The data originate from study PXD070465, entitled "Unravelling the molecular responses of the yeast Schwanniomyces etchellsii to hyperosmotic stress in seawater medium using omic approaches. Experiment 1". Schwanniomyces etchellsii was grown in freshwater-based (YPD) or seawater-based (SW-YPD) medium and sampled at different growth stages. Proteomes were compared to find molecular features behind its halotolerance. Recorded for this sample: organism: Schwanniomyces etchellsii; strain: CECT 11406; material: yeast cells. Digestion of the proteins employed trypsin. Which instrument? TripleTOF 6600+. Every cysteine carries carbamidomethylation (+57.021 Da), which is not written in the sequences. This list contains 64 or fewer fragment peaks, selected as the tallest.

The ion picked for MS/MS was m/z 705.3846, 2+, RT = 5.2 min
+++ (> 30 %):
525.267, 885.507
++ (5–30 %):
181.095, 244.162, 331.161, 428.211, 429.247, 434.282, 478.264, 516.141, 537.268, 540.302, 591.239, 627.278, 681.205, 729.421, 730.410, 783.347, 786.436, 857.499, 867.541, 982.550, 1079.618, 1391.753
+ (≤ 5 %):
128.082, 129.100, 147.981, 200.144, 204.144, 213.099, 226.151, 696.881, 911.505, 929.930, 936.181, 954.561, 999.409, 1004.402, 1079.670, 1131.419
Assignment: VKVGHHAGVPPPSQ
Conf.: good
Alternative assignments: none close
PTMs: none
Formula: C63H100N20O17
Calculated monoisotopic mass: 1408.7575 Da
Matched intensity: 62%
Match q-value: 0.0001
Observed mass: 1408.755 Da
Residues whose order the peaks leave open: V1-A7, P12-Q14
Ion assignments: y5 525.267, b9 885.507, y4 428.211, b7 729.421, y3 331.161, b11(2+) 540.302, b8 786.436, b10 982.550, b11 1079.618, precursor-17(2+) 696.881, a10 954.561